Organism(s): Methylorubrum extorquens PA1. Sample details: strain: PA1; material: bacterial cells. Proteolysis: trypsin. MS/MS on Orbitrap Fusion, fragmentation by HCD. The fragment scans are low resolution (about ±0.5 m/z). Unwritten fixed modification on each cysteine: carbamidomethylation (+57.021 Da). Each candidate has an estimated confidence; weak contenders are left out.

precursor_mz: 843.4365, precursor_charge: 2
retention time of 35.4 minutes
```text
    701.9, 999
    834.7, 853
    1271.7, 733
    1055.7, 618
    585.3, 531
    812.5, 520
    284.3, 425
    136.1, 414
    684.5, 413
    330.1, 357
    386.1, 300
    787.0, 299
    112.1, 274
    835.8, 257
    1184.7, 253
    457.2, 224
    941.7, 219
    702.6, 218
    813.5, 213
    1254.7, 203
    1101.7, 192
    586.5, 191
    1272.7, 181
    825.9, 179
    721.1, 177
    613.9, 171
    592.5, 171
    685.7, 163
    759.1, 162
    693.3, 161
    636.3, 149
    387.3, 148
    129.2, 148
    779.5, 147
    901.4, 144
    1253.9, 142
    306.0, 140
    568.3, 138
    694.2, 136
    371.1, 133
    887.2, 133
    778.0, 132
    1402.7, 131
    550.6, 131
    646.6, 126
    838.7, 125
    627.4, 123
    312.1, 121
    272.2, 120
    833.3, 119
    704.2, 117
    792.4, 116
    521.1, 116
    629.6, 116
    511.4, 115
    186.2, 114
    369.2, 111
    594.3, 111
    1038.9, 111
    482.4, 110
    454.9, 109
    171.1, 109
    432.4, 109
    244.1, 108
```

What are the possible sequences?
1. LGIMSENEKVQAGGPR 99%

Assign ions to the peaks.
171.1 -> b2, 272.2 -> y2, 284.3 -> b3, 386.1 -> y4, 457.2 -> y5, 568.3 -> y6-NH3, 585.3 -> y6, 586.5 -> y6 isotope, 636.3 -> y12++, 684.5 -> y7, 701.9 -> y13++, 787.0 -> y15++, 812.5 -> y8, 813.5 -> y8 isotope, 834.7 -> prec-H2O++, 941.7 -> y9, 1055.7 -> y10, 1101.7 -> b10, 1184.7 -> y11, 1254.7 -> y12-NH3, 1271.7 -> y12, 1272.7 -> y12 isotope, 1402.7 -> y13